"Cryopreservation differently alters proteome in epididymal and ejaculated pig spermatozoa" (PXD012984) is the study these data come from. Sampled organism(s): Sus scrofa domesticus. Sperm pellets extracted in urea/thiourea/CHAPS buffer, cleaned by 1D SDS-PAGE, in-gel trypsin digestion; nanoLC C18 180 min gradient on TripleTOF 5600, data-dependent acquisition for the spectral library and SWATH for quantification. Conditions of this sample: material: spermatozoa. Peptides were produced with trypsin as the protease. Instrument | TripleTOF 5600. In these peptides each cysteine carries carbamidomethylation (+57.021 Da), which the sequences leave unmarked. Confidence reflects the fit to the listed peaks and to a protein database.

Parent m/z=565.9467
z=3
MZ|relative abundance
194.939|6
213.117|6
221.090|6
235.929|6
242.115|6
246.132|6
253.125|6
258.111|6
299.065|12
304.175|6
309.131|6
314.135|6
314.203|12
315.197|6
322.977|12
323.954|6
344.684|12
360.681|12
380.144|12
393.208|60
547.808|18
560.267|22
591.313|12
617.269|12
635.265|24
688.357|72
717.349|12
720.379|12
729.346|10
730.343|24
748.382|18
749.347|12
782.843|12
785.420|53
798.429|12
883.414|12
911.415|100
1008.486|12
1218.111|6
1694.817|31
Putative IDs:
#1 CLHHSIYPPSGDKGK | 90%
PTMs: only the fixed ones
Molecular formula: C74H114N22O22S
Mass error: -0.9 ppm
Share of listed intensity explained: 60%
Backbone bonds with an ion: 4 of 14
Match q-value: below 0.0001
Neutral mass: 1694.818 Da
Residues whose order the peaks leave open: C1-S5, I6-Y7, S10-K15
Labelled peaks:
| m/z | ion |
|---|---|
| 246.132 | a2 |
| 309.131 | b5-H2O^2 |
| 315.197 | y3-NH3 |
| 344.684 | y7^2 |
| 393.208 | y8^2 |
| 560.267 | precursor-NH3^3 |
| 591.313 | y6 |
| 617.269 | b5-H2O |
| 635.265 | b5 |
| 688.357 | y7 |
| 730.343 | b6-H2O |
| 785.420 | y8 |
| 911.415 | b7 |
| 1008.486 | b8 |